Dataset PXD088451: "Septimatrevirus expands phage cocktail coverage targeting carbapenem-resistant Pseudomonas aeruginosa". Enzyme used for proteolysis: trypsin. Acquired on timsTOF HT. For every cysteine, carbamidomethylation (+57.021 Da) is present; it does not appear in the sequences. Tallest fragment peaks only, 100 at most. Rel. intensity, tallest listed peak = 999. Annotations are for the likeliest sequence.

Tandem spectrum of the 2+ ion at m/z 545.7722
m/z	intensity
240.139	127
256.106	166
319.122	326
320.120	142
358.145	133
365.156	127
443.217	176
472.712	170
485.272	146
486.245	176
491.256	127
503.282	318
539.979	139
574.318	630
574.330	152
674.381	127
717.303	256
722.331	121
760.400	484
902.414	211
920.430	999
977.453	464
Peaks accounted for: y7 920.430; y5 574.318; y6 760.400; y8 977.453; y4 503.282; b6 717.303; y7-H2O 902.414; y4-H2O 485.272
What it could be:
- LGCWAEQVK, 0.99
Molecular formula: C48H75N13O14S | Calculated monoisotopic mass: 1089.5277 Da | Error: +2.0 ppm | Backbone bonds with an ion: 6 of 8 | Neutral mass: 1089.530 Da | Order not fixed by the main ion series: Q7-K9